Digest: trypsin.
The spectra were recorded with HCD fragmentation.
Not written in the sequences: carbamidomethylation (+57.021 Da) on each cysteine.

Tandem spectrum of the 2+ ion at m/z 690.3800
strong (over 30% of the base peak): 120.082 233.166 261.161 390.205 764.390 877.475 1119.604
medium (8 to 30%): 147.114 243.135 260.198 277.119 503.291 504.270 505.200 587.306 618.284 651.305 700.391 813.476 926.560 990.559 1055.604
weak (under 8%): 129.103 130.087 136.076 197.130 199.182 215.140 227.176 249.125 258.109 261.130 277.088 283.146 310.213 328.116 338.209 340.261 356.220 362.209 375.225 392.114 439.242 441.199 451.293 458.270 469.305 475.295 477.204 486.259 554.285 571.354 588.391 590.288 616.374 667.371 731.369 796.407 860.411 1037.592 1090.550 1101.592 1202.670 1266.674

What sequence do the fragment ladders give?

The 2+ precursor ion, m/z 690.3800, has neutral mass 1378.745 Da.

y series | from C-terminus | start H2O + H+ (19.018):
y1 147.114: +128.096 = K
y2 260.198: +113.084 = L/I
y3 375.225: +115.027 = D
y4 504.270: +129.045 = E
y5 651.305: +147.035 = M(+15.99)
y6 764.390: +113.085 = L/I
y7 877.475: +113.085 = L/I
y8 990.559: +113.084 = L/I
y9 1119.604: +129.045 = E
y10 1266.674: +147.070 = F
From the final y ion to the full peptide (MH+): 113.08 = L/I

We read the b series from the N-terminus, starting from a proton (1.007):
b2 261.161: +260.154 = a gap that may be F + L/I (this step gives no order)
b3 390.205: +129.044 = E
b4 503.291: +113.086 = L/I
b5 616.374: +113.083 = L/I

The sequence assigned to this spectrum is LFELILM(+15.99)EDIK, and its computed mass is 1378.742 Da. The mass differences alone cannot distinguish L from I.

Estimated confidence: secure
Fragment annotation: 120.082 [Imm-F], 129.103 [y(1)-H2O], 130.087 [y(1)-NH3], 147.114 [y(1)], 199.182 [int. LI-CO], 215.140 [int. EL-CO], 227.176 [int. LI], 233.166 [a(2)], 243.135 [int. EL], 249.125 [int. FE-CO], 260.198 [y(2)], 261.130 [int. LM(+15.99)], 261.161 [b(2)], 277.088 [int. M(+15.99)E], 277.119 [int. FE], 338.209 [int. ELI-H2O], 340.261 [int. LIL], 356.220 [int. ELI], 362.209 [a(3)], 375.225 [y(3)], 390.205 [b(3)], 392.114 [int. M(+15.99)ED], 439.242 [y(7)(2+)], 469.305 [int. ELIL], 475.295 [a(4)], 486.259 [y(4)-H2O], 503.291 [b(4)], 504.270 [y(4)], 505.200 [int. LM(+15.99)ED], 587.306 [y(5)-CH4SO], 616.374 [b(5)], 651.305 [y(5)], 700.391 [y(6)-CH4SO], 764.390 [y(6)], 813.476 [y(7)-CH4SO], 877.475 [y(7)], 926.560 [y(8)-CH4SO], 990.559 [y(8)], 1055.604 [y(9)-CH4SO], 1101.592 [y(9)-H2O], 1119.604 [y(9)], 1202.670 [y(10)-CH4SO], 1266.674 [y(10)]